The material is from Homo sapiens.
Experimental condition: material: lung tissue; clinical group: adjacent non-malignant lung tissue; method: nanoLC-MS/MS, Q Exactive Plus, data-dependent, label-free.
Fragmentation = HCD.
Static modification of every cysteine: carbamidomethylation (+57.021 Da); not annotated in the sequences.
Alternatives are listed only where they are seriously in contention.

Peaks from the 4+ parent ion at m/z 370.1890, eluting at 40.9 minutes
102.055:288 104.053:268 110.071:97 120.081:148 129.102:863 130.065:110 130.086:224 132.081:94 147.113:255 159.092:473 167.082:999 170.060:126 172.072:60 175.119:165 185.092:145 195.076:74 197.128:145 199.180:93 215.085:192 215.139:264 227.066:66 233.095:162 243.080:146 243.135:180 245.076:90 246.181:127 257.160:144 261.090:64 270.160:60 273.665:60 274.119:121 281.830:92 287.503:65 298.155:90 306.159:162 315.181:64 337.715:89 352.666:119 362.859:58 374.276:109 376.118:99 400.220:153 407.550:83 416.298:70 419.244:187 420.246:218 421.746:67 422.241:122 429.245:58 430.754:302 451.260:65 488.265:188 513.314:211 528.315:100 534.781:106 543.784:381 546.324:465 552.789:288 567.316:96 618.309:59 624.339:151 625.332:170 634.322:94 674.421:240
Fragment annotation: 147.11 y1, 246.18 y2, 374.28 y3, 546.32 y5, 273.67 y5^2, 674.42 y6, 337.72 y6^2, 430.75 y7^2, 287.50 y7^3, 488.27 y8^2, 552.79 y9^2, 618.31 y10^2, 243.14 b2, 129.10 y1-18, 130.09 y1-17, 528.32 y5-18, 421.75 y7-18^2, 422.24 y7-17^2, 543.78 y9-18^2, 215.14 a2, 376.12 int. MED, 400.22 int. GDKV, 429.25 int. KGDK, 102.06 imm(E), 104.05 imm(M), 159.09 imm(W)
Candidates, best first:
- IEMEDWKGDKVK - 0.99
Molecular formula: C65H104N16O21S
Calculated monoisotopic mass: 1476.7283 Da
Bond coverage: 9 of 11
Neutral mass: 1476.727 Da
Residues the ladder does not order: I1-E2, G8-D9